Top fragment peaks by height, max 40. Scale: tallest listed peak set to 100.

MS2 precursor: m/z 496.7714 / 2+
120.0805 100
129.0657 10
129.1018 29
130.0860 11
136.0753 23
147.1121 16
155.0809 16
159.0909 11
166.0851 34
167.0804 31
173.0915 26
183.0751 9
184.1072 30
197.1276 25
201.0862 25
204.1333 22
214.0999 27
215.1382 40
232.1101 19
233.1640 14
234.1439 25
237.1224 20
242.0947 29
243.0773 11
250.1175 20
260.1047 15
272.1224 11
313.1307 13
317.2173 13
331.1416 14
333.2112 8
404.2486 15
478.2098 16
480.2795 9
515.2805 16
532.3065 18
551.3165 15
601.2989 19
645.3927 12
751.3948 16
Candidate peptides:
- EAFIQAVSK [0.99]
Mods: none
Formula: C45H73N11O14
Theoretical neutral mass: 991.5338 Da
Share of listed intensity explained: 37%
Backbone bonds with an ion: 7 of 8
Species: Mus musculus
Order taken from the database: E1-A2
Fragment matches:
147.1121,y1
234.1439,y2
333.2112,y3
404.2486,y4
532.3065,y5
645.3927,y6
201.0862,b2
129.1018,y1-H2O
130.0860,y1-NH3
515.2805,y5-NH3
183.0751,b2-H2O
173.0915,a2
120.0805,immonium F

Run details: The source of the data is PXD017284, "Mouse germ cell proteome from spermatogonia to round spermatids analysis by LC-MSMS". The sample was sourced from Mus musculus. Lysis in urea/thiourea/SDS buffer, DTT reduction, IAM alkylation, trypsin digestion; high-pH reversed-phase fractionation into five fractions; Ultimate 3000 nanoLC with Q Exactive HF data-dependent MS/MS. Recorded for this sample: material: male germ cells; fraction: fraction 1. Digestion of the proteins employed trypsin. Note that the data were acquired on Q Exactive HF with HCD fragmentation.